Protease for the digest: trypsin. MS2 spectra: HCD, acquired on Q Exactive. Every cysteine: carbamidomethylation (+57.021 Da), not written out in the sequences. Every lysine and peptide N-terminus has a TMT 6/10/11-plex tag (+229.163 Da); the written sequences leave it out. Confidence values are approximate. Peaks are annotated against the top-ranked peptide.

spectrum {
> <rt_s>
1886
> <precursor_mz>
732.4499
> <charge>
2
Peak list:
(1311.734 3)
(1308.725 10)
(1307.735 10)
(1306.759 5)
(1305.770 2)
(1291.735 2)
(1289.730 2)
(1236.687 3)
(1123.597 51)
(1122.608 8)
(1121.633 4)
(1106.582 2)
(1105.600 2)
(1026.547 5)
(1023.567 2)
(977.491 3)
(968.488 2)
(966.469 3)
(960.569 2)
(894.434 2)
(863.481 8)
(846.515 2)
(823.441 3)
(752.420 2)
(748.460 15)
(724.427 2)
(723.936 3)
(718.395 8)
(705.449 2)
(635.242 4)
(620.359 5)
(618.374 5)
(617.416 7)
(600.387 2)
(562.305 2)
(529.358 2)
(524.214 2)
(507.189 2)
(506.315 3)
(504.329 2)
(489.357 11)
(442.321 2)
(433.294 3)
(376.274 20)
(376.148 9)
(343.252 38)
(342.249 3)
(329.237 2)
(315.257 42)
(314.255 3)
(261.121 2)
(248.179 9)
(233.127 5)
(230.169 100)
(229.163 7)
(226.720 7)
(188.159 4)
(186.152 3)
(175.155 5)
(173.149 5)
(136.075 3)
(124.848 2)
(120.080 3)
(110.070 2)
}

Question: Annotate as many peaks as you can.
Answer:
m/z 376.274: y1 +K
m/z 504.329: y2 +Q
m/z 618.374: y3 +N
m/z 1121.633: y7
m/z 343.252: b1 +L
m/z 506.315: b2 +Y
m/z 620.359: b3 +N
m/z 846.515: b5 +LI
m/z 960.569: b6 +N
m/z 315.257: a1
m/z 723.936: prec-NH3++
m/z 136.075: Y immonium
m/z 230.169: intact tag
m/z 724.427: prec-NH3++ iso1

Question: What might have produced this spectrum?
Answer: LYNLINQK
Est. probability: 0.99
Another precursor seems to contribute: IPYDMQLK, 2+, precursor 733.43. Ions: y2 489.357, y3 617.416, b4 718.395, y4 748.460, y5 863.481, b6 977.491, y6 1026.547, y7 1123.597